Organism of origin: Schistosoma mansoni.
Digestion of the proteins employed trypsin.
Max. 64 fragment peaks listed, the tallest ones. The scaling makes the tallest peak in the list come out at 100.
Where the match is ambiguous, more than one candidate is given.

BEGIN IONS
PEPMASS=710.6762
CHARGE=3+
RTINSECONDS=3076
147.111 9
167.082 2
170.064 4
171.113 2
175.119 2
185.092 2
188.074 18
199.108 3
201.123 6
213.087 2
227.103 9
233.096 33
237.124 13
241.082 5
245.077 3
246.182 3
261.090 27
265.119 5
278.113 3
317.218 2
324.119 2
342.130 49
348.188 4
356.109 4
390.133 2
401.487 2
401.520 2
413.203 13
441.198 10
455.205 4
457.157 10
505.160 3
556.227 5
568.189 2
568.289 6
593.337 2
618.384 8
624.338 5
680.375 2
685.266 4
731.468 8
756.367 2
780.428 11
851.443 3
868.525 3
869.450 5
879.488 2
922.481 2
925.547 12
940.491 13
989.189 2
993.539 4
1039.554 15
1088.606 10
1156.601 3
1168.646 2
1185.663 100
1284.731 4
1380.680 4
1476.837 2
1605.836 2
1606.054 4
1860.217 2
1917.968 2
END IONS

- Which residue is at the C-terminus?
  Lysine, i.e. K.

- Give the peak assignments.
  147.11 is y1+, 246.18 is y2+, 317.22 is y3+, 618.38 is y6+, 731.47 is y7+, 868.53 is y8+, 925.55 is y9+, 1088.61 is y10+, 1185.66 is y11+, 593.34 is y11++, 1284.73 is y12+, 261.09 is b2+, 390.13 is b3+, 505.16 is b4+, 1168.65 is y11-NH3+, 233.10 is a2+, 171.11 is int. AV, 185.09 is int. DP-CO, 199.11 is int. PE-CO, 201.12 is int. SL, 213.09 is int. DP, 227.10 is int. PE, 245.08 is int. ED, 324.12 is int. EDP-H2O, 342.13 is int. EDP, 441.20 is int. PEDV, 455.21 is int. PYGH, 457.16 is int. DPED, 568.29 is int. PYGHI

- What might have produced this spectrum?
  MEEDPEDVPYGHITSLAVK, secure

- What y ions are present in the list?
  y1, y2, y3, y6, y7, y8, y9, y10, y11 and y12.

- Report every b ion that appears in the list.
  b2, b3 and b4.

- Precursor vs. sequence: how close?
  The error is +3.8 ppm relative to the theoretical m/z of 710.6735.

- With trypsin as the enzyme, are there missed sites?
  Missed sites: 0.